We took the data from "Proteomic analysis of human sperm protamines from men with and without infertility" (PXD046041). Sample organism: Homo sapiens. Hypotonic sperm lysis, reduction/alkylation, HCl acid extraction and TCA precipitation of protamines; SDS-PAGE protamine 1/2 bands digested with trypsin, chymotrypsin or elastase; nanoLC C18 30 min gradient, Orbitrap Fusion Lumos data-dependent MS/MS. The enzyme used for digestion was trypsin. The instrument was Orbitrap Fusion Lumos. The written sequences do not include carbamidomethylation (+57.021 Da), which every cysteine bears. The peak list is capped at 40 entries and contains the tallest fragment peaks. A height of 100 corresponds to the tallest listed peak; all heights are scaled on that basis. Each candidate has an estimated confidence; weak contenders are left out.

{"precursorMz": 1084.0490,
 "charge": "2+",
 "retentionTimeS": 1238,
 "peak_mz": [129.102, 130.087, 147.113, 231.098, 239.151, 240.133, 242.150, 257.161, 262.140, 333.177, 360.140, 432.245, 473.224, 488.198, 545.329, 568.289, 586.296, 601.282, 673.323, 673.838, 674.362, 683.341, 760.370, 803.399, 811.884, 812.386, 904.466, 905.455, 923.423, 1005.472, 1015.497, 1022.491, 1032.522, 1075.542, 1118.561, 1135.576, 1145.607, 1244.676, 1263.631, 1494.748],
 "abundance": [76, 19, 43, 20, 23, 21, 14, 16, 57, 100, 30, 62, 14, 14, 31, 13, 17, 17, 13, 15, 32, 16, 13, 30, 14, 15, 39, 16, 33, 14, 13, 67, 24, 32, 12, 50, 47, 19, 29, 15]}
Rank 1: KQGGSQSSYVLQTEELVAN[+0.9840]K, 99%
Mods: deamidation on N19
Monoisotopic mass: 2166.0804 Da
Matched intensity: 87%
Source protein: Semenogelin-1 (SEMG1, P04279)
Location: 186-205
Taxon: Homo sapiens
Fragment matches: 147.11 [y1+], 262.14 [y2+], 333.18 [y3+], 432.25 [y4+], 545.33 [y5+], 904.47 [y8+], 1032.52 [y9+], 1145.61 [y10+], 1244.68 [y11+], 257.16 [b2+], 586.30 [b6+], 673.32 [b7+], 923.42 [b9+], 1022.49 [b10+], 1135.58 [b11+], 568.29 [b11++], 1263.63 [b12+], 811.88 [b15++], 129.10 [y1-H2O+], 130.09 [y1-NH3+], 1015.50 [y9-NH3+], 239.15 [b2-H2O+], 240.13 [b2-NH3+], 1005.47 [b10-NH3+], 673.84 [b13-H2O++], 1075.54 [prec-NH3++], 231.10 [int TE], 242.15 [int LQ], 360.14 [int TEE], 473.22 [int TEEL], 488.20 [int QTEE], 812.39 [b15++ isotope]